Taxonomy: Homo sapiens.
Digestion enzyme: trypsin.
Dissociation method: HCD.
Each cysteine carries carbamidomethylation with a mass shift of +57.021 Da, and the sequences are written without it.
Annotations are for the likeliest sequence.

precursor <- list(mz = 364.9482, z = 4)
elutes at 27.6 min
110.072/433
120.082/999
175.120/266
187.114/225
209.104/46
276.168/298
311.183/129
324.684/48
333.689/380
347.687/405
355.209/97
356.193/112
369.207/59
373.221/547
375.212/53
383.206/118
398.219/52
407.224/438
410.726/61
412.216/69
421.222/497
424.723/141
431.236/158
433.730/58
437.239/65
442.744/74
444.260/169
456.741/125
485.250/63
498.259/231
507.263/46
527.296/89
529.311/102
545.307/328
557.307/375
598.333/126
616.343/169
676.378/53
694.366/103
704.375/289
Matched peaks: {"Imm-F": 120.082, "y3": 373.221, "b7²⁺": 421.222, "Imm-H": 110.072, "y5": 545.307, "y2": 276.168, "b6": 704.375, "y1": 175.120, "b9-H2O²⁺": 498.259, "y3²⁺": 187.114, "y4": 444.260, "y6": 616.343, "y6-H2O": 598.333, "b8²⁺": 456.741, "y3-NH3": 356.193, "y3-H2O": 355.209, "y5-H2O": 527.296, "b7-H2O²⁺": 412.216, "y12³⁺": 437.239, "a6": 676.378, "b3": 375.212, "HA internal": 209.104, "b9²⁺": 507.263}
What it could be: {"FARLSEHATAPTR": "99%"}
Modifications: none | Elemental formula: C63H101N21O19 | Calculated monoisotopic mass: 1455.7583 Da | Share of listed intensity explained: 66% | Cleavages seen: 9 of 12 | Protein's organism: Homo sapiens | Neutral mass: 1455.764 Da